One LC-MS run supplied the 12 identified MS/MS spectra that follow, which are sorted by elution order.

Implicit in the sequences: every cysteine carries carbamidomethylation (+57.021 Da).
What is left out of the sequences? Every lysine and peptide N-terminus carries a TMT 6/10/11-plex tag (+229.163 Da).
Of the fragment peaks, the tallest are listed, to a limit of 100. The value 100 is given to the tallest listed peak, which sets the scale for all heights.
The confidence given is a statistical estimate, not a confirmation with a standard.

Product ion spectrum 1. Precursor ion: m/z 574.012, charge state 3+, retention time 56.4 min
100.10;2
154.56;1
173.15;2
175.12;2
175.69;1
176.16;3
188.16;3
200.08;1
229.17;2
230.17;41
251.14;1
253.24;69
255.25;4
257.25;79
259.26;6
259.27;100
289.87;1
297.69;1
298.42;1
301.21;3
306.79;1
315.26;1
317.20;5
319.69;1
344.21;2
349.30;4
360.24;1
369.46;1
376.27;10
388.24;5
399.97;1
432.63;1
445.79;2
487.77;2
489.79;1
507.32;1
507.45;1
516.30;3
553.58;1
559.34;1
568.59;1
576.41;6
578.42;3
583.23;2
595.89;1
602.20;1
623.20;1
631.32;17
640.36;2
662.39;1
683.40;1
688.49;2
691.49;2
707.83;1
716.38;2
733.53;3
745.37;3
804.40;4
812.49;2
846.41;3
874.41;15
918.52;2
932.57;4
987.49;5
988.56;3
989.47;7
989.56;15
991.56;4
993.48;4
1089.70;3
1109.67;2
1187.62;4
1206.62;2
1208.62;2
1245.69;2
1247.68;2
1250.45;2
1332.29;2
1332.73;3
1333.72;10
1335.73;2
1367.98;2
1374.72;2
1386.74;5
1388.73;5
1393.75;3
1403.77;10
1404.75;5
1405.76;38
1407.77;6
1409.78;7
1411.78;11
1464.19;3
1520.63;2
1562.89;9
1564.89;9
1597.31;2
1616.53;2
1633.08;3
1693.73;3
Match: SAQDNEIKK, probability 90%
Formula: C66[13C]12H133N16[15N]3O23 | Share of listed intensity explained: 17% | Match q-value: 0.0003
Fragment assignments: whole tag = 230.17 | b4 = 631.32 | b6 = 874.41 | y1 = 376.27 | b7 = 987.49 | b2 = 388.24 | b1 = 317.20 | b5 = 745.37 | y2 = 733.53 | a6 = 846.41 | b3 = 516.30 | y5 = 1089.70 | a2 = 360.24

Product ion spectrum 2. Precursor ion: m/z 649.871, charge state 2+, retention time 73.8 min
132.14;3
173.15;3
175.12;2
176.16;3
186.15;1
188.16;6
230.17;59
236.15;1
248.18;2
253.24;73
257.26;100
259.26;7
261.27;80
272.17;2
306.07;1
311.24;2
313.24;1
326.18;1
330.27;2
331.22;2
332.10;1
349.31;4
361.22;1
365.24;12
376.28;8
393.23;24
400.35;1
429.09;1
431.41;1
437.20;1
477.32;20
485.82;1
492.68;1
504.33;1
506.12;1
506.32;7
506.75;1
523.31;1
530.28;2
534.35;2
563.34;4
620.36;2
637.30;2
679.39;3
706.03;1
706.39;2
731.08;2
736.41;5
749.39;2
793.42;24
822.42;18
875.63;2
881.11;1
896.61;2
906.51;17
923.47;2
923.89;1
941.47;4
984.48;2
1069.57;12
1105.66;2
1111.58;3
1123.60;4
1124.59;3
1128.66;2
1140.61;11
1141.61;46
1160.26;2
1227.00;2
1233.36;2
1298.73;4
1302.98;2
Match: YIGGSDTK, probability 99%
Formula: C52[13C]8H97N11[15N]2O18 | Share of listed intensity explained: 33% | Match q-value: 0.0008
Fragment assignments: whole tag = 230.17 | y6 = 793.42 | b1 = 393.23 | y2 = 477.32 | b6 = 822.42 | y7 = 906.51 | a1 = 365.24 | y1 = 376.28 | b2 = 506.32 | y5 = 736.41 | parent = 1298.73 | b3 = 563.34 | y4 = 679.39 | b7 = 923.47 | b4 = 620.36

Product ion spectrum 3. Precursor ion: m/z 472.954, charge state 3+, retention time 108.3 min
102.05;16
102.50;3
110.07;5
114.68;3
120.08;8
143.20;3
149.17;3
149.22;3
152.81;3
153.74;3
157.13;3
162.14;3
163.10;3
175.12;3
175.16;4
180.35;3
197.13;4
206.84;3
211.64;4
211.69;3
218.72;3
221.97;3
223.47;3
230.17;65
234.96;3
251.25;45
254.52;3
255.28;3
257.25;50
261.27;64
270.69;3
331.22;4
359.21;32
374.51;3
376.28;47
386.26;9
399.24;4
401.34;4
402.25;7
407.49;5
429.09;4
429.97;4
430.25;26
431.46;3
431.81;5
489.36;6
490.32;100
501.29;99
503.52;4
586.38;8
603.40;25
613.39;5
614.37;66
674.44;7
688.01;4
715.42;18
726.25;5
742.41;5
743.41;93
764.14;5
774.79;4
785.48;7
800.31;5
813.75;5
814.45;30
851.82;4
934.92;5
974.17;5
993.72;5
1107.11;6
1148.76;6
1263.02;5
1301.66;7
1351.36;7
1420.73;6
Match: EAALEAINK, probability 99%
Formula: C57[13C]8H111N13[15N]2O19 | Share of listed intensity explained: 62% | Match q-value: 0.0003
Fragment assignments: y2 = 490.32 | b3 = 501.29 | b5 = 743.41 | b4 = 614.37 | whole tag = 230.17 | y1 = 376.28 | b1 = 359.21 | b6 = 814.45 | b2 = 430.25 | y3 = 603.40 | a5 = 715.42 | imm E = 102.05 | y3-NH3 = 586.38 | y5-H2O = 785.48 | y4 = 674.44 | a2 = 402.25 | a1 = 331.22

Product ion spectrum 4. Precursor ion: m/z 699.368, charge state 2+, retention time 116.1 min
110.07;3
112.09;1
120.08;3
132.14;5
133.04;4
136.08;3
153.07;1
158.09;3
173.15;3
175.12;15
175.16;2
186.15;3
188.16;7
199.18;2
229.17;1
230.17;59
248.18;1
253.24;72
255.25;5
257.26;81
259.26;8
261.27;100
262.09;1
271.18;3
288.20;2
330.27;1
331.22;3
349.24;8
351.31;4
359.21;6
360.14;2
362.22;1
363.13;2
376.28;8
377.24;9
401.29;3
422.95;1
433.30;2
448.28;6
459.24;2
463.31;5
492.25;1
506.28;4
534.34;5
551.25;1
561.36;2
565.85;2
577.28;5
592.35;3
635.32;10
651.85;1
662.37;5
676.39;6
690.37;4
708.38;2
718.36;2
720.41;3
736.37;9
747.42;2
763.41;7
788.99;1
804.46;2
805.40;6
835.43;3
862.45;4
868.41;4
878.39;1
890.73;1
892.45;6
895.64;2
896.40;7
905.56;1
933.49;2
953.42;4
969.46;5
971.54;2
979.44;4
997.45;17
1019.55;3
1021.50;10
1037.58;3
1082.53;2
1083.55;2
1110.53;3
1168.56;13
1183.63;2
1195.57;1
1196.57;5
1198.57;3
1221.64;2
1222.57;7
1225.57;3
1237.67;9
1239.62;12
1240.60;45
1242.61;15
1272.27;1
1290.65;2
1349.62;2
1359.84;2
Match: FEETCTLIR, probability 99%
Formula: C58[13C]4H101N14[15N]O19S | Share of listed intensity explained: 28% | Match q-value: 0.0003
Fragment assignments: whole tag = 230.17 | b6 = 997.45 | y1 = 175.12 | b3 = 635.32 | y8 = 1021.50 | b4 = 736.37 | b1 = 377.24 | a1 = 349.24 | y6 = 763.41 | b5 = 896.40 | y7 = 892.45 | a6 = 969.46 | y5 = 662.37 | b6-H2O = 979.44 | imm C(cam) = 133.04 | a5 = 868.41 | parent-H2O²⁺ = 690.37 | b2 = 506.28 | y2-NH3 = 271.18 | imm F = 120.08 | y1-NH3 = 158.09 | b7 = 1110.53 | y3 = 401.29 | y2 = 288.20 | b4-H2O = 718.36 | a4 = 708.38 | a7 = 1082.53 | imm R-NH3 = 112.09 | b5-H2O = 878.39
Further peaks fit a co-eluting peptide: FAIDADTGK (2+, m/z 698.40): y1 = 376.28 | y2 = 433.30 | b2 = 448.28 | y3 = 534.34 | b3 = 561.36 | b4 = 676.39 | y5 = 720.41 | b5 = 747.42 | y6 = 835.43 | b6 = 862.45

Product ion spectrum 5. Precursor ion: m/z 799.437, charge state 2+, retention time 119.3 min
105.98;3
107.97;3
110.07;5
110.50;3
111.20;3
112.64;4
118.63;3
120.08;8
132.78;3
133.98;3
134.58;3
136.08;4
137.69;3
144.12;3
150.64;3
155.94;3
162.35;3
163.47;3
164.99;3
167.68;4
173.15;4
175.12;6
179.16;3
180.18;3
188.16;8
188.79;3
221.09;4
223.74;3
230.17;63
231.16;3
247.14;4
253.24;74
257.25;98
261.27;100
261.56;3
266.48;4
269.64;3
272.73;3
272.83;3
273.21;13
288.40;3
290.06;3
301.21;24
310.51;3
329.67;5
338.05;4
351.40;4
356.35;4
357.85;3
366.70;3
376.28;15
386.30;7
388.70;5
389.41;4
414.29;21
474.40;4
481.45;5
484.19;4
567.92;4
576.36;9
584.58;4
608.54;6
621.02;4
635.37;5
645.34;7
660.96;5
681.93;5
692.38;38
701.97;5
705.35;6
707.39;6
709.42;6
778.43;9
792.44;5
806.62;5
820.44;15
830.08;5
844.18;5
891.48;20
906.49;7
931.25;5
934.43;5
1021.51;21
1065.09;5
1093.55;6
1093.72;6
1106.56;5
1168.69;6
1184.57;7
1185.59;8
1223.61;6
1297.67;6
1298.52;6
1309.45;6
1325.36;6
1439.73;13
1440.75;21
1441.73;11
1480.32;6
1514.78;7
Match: ALYDQAMAEK, probability 99%
Formula: C65[13C]8H118N14[15N]2O21S | Share of listed intensity explained: 32% | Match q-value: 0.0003
Fragment assignments: whole tag = 230.17 | b4 = 692.38 | b1 = 301.21 | y7 = 1021.51 | b2 = 414.29 | b6 = 891.48 | y1 = 376.28 | b5 = 820.44 | a1 = 273.21 | y3 = 576.36 | y5 = 778.43 | y8 = 1184.57 | y6 = 906.49 | a2 = 386.30 | b8 = 1093.55 | y4 = 707.39 | y9 = 1297.67 | a5 = 792.44 | imm Y = 136.08

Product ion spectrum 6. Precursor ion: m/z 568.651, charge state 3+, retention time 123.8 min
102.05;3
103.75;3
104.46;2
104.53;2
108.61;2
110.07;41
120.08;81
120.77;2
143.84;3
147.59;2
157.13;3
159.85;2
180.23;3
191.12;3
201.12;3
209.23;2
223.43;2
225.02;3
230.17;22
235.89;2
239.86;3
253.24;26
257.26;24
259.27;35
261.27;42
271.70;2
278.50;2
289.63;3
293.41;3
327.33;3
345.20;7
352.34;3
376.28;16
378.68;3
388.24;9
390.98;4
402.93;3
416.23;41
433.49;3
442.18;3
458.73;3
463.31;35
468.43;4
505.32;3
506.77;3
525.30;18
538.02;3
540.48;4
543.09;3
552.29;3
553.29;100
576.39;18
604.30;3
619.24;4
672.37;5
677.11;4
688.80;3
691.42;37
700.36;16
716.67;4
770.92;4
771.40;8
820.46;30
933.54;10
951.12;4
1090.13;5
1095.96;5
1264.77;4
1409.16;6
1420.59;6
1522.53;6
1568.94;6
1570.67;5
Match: DAHFALEDLSK, probability 99%
Formula: C71[13C]8H124N16[15N]2O23 | Share of listed intensity explained: 62% | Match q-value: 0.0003
Fragment assignments: b3 = 553.29 | imm F = 120.08 | imm H = 110.07 | b2 = 416.23 | y4 = 691.42 | y2 = 463.31 | y5 = 820.46 | whole tag = 230.17 | a3 = 525.30 | y3 = 576.39 | y1 = 376.28 | b4 = 700.36 | y6 = 933.54 | a2 = 388.24 | b5 = 771.40 | b1 = 345.20 | LS internal = 201.12 | imm E = 102.05

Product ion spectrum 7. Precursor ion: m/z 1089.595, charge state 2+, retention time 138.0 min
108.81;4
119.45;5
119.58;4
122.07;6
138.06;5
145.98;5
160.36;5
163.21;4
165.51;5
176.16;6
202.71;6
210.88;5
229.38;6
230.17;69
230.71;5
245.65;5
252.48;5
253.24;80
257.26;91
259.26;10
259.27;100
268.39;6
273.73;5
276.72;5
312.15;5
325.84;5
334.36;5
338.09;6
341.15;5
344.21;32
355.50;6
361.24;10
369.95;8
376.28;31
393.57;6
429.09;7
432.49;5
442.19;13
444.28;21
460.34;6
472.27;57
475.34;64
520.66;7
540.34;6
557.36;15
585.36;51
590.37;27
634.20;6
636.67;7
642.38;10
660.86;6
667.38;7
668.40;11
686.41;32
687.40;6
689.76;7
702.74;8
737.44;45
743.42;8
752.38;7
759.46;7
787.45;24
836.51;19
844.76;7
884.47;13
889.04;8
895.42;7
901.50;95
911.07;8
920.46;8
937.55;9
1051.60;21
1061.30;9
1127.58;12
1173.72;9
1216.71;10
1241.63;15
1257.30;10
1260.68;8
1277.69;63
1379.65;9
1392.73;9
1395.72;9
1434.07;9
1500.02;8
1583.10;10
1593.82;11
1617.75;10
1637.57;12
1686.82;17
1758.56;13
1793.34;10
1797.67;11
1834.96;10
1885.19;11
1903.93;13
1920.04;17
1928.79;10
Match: NQLTTNPENTVFDVK, probability 99%
Formula: C90[13C]8H158N22[15N]2O31 | Share of listed intensity explained: 50% | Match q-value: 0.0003
Fragment assignments: b6 = 901.50 | whole tag = 230.17 | y2 = 475.34 | y9 = 1277.69 | b2 = 472.27 | b3 = 585.36 | y4 = 737.44 | b1 = 344.21 | b4 = 686.41 | y1 = 376.28 | y3 = 590.37 | b5 = 787.45 | y7 = 1051.60 | a2 = 444.28 | y5 = 836.51 | b13-NH3 = 1686.82 | a3 = 557.36 | b9 = 1241.63 | b6-NH3 = 884.47 | TNPE internal = 442.19 | b4-H2O = 668.40 | y12 = 1593.82 | y14 = 1834.96 | y6 = 937.55 | y9-NH3 = 1260.68 | a5 = 759.46 | NPE internal = 341.15

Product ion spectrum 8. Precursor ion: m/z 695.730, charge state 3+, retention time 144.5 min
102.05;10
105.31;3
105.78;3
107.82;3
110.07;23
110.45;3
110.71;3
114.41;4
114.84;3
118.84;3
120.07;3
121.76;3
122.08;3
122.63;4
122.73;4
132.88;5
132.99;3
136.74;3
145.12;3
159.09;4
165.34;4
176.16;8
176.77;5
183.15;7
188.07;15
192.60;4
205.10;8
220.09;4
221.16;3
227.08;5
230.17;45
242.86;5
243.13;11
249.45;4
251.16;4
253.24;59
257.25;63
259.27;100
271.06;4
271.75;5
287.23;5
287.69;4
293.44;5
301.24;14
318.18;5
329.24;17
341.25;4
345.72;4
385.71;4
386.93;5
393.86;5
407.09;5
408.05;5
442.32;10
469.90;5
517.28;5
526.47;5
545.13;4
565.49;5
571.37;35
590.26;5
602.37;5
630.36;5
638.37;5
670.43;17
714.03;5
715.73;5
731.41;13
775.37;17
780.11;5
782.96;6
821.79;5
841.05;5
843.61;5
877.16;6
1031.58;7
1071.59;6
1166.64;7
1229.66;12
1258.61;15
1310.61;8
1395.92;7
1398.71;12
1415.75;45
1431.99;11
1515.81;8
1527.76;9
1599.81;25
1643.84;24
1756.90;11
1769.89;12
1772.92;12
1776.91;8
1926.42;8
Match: VIEVPAKDRDGELW, probability 99%
Formula: C89[13C]8H155N21[15N]2O27 | Share of listed intensity explained: 28% | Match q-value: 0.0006
Fragment assignments: y10 = 1415.75 | whole tag = 230.17 | b3 = 571.37 | y12 = 1643.84 | b4 = 670.43 | y6 = 775.37 | b1 = 329.24 | a1 = 301.24 | y10-NH3 = 1398.71 | imm E = 102.05 | b2 = 442.32 | y1 = 205.10 | b10-NH3²⁺ = 782.96 | y2 = 318.18 | imm W = 159.09

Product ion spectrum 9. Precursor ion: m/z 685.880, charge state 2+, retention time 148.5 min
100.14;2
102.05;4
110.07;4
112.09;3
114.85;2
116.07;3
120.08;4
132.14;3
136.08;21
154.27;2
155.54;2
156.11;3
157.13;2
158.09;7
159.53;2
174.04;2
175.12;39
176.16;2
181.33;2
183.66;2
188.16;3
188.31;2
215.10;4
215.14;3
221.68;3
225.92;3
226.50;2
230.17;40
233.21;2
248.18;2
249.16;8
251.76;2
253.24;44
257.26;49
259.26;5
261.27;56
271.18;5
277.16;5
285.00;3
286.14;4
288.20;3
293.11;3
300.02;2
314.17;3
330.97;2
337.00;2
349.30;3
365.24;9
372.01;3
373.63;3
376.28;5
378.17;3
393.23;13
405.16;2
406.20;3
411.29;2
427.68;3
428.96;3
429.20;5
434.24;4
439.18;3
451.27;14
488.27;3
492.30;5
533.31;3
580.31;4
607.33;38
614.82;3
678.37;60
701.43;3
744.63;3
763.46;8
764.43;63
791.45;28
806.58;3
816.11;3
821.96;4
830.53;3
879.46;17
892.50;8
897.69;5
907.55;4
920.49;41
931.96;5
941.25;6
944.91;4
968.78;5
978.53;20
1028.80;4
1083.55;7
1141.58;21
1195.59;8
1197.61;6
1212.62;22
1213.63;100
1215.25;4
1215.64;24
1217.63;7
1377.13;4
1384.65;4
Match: YVDAIEYLR, probability 99%
Formula: C61[13C]4H100N13[15N]O18 | Share of listed intensity explained: 47% | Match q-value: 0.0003
Fragment assignments: y6 = 764.43 | b4 = 678.37 | b6 = 920.49 | whole tag = 230.17 | y1 = 175.12 | b3 = 607.33 | b5 = 791.45 | imm Y = 136.08 | y8 = 978.53 | y7 = 879.46 | y3 = 451.27 | b1 = 393.23 | a1 = 365.24 | a5 = 763.46 | a6 = 892.50 | b7 = 1083.55 | y1-NH3 = 158.09 | DAIE internal = 429.20 | b2 = 492.30 | y2-NH3 = 271.18 | VDA internal = 286.14 | y3-NH3 = 434.24 | imm E = 102.05 | y4 = 580.31 | imm R-NH3 = 112.09 | AIE internal = 314.17 | y2 = 288.20 | IEY internal = 406.20

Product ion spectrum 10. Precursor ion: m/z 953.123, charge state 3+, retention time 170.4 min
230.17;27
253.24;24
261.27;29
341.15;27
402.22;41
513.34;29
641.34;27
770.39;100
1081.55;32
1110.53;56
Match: GDPAAEPGADPYCFVEFYEHK, probability 90%
Formula: C125[13C]8H187N27[15N]2O39S | Share of listed intensity explained: 87% | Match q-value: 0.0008
Fragment assignments: b6 = 770.39 | b10 = 1110.53 | b2 = 402.22 | y6 = 1081.55 | y2 = 513.34 | PGAD internal = 341.15 | b5 = 641.34 | whole tag = 230.17

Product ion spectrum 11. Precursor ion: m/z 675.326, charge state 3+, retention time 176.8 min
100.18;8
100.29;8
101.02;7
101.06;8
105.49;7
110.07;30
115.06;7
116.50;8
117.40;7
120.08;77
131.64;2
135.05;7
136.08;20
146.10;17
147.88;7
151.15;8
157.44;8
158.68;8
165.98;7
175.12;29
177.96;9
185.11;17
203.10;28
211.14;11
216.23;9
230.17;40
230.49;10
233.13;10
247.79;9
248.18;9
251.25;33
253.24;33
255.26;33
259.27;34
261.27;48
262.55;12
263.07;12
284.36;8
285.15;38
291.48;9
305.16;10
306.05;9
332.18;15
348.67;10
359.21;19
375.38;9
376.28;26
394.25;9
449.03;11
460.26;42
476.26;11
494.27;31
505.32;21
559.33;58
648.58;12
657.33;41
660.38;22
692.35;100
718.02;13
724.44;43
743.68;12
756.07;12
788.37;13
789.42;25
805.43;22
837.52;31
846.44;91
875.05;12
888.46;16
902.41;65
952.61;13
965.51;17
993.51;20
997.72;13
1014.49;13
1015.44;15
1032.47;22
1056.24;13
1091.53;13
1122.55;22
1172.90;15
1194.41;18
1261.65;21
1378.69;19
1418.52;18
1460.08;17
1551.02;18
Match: ETVTEGFENMYTAFR, probability 99%
Formula: C87[13C]4H135N20[15N]O29S | Share of listed intensity explained: 35% | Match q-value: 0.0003
Fragment assignments: b6 = 846.44 | imm F = 120.08 | y7 = 902.41 | b3 = 559.33 | b2 = 460.26 | y5 = 657.33 | whole tag = 230.17 | y4 = 494.27 | y1 = 175.12 | b5 = 789.42 | b8 = 1122.55 | b4 = 660.38 | b7 = 993.51 | imm Y = 136.08 | b1 = 359.21 | y6 = 788.37 | y4-H2O = 476.26 | y2-NH3 = 305.16

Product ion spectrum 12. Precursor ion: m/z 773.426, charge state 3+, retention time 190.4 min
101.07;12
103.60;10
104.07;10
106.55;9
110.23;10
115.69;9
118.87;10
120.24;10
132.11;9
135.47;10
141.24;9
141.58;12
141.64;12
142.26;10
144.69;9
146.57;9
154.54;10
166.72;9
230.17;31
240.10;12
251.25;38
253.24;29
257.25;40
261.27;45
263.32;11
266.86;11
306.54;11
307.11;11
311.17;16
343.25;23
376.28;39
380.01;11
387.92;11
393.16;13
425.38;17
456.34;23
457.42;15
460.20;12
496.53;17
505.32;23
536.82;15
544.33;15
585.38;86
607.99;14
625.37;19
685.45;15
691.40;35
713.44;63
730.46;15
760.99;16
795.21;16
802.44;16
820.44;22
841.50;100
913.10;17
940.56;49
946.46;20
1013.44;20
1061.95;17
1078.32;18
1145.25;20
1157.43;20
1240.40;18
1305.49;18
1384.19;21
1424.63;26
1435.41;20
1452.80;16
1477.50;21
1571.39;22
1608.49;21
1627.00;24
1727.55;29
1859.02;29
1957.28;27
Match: IIEQQVTELTNEWEK, probability 99%
Formula: C98[13C]8H170N22[15N]2O33 | Share of listed intensity explained: 32% | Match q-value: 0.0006
Fragment assignments: b5 = 841.50 | b3 = 585.38 | b4 = 713.44 | b6 = 940.56 | y1 = 376.28 | y3 = 691.40 | whole tag = 230.17 | b1 = 343.25 | b2 = 456.34 | y2 = 505.32 | y4 = 820.44 | imm Q = 101.07

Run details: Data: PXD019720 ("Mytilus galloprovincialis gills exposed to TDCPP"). The biological source of the sample is Mytilus galloprovincialis. Recorded for this sample: run type: fraction series; material: gills; mixed conditions: control, solvent control (acetone) and TDCPP 10 µg/L at 7 and 28 days; extract: high pH reversed-phase peptide fraction; fraction: fraction 4. Protease used: trypsin. Tandem mass spectra were obtained on LTQ Orbitrap Elite.